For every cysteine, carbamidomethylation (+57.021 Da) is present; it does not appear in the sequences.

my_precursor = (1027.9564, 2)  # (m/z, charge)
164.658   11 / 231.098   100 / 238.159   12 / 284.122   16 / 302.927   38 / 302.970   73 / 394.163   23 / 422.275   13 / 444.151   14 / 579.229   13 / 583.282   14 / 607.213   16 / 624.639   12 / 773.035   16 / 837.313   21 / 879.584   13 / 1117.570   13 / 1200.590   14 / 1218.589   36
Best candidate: GGETKMVETALTPDACYPD
Match confidence: uncertain, 60%
Annotated peaks:
m/z 231.098: y2
m/z 394.163: y3
m/z 607.213: y5-H2O
m/z 837.313: y7
m/z 1117.570: b11
m/z 1200.590: b12-H2O
m/z 1218.589: b12

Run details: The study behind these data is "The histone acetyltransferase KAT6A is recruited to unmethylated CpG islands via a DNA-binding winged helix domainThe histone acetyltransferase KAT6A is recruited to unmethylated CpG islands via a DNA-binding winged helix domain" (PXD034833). The sample originates from Homo sapiens. Sample details: strain: HEK293; material: cells; extract: FLAG immunoprecipitation. The proteins underwent trypsin digestion. Mass spectrometer: Q Exactive HF. Fragmentation method: HCD.